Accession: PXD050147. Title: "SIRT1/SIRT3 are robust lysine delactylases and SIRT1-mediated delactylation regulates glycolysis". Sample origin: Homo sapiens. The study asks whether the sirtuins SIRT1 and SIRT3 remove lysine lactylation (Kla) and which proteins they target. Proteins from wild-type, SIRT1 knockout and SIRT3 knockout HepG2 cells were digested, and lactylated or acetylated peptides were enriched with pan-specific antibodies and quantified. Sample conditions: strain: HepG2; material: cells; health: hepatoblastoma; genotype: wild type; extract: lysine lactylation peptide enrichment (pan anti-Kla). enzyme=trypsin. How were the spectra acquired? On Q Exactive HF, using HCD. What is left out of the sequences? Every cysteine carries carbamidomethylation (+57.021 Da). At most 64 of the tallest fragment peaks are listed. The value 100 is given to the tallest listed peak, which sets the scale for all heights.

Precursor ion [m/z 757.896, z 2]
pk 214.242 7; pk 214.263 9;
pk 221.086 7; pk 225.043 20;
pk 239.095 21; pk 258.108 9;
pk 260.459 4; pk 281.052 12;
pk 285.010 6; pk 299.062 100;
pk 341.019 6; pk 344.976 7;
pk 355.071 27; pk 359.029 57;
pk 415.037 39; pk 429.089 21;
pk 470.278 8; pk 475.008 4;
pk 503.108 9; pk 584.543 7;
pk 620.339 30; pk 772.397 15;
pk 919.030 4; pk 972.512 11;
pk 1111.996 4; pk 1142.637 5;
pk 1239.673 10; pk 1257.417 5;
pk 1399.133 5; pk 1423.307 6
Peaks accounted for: 470.278: y4, 772.397: y7 +SNT, 972.512: y8 +K(+72.02), 1239.673: y11 +PGL, 620.339: y11 2+, 258.108: b3-H2O
Assignment: SSTPGLK(+72.02)SNTPTPR (prob. 0.40) or something unlisted (prob. 0.60)
Precursor neutral mass: 1513.777 Da